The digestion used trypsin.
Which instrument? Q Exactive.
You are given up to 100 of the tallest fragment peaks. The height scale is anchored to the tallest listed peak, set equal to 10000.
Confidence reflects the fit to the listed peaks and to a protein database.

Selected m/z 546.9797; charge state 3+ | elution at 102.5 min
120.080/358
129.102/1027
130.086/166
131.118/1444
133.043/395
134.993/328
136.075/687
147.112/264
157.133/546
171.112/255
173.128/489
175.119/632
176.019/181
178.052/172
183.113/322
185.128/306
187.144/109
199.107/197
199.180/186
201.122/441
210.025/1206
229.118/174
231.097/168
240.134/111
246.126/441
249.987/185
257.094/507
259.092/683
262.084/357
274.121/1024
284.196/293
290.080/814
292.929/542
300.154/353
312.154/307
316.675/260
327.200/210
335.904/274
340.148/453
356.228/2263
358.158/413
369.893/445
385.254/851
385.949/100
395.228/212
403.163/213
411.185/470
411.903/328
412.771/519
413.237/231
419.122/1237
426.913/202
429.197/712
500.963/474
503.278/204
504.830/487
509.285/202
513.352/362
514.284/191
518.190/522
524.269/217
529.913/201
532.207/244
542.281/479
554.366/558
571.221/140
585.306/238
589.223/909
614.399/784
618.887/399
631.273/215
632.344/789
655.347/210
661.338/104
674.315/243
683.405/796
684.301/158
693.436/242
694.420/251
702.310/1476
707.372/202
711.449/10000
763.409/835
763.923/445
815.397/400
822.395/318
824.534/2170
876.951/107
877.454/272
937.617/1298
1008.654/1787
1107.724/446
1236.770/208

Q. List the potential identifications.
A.
  IC[+57.0215]EEVAIIPTKPLR - 99%

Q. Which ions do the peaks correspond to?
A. 133.043: imm(C(cam)) | 157.133: int AI-CO | 171.112: int VA | 175.119: y1+ | 185.128: int AI | 199.107: int PT | 201.122: int EV-CO | 229.118: int EV | 231.097: int EE-CO | 246.126: a2+ | 259.092: int EE | 262.084: int C[+57.0215]E-CO | 274.121: b2+ | 284.196: int VAI | 290.080: int C[+57.0215]E | 300.154: int EVA | 327.200: int PTK | 340.148: int EEV-H2O | 356.228: y6++ | 358.158: int EEV | 385.254: y3+ | 403.163: b3+ | 412.771: y7++ | 413.237: int EVAI | 419.122: int C[+57.0215]EE | 429.197: int EEVA | 504.830: y9++ | 509.285: y13+++ | 513.352: y4+ | 518.190: int C[+57.0215]EEV | 532.207: b4+ | 554.366: y10++ | 614.399: y5+ | 618.887: y11++ | 631.273: b5+ | 674.315: a6+ | 683.405: y12++ | 684.301: b6-H2O+ | 693.436: y6-H2O+ | 694.420: y6-NH3+ | 702.310: b6+ | 711.449: y6+ | 815.397: b7+ | 824.534: y7+ | 937.617: y8+ | 1008.654: y9+ | 1107.724: y10+ | 1236.770: y11+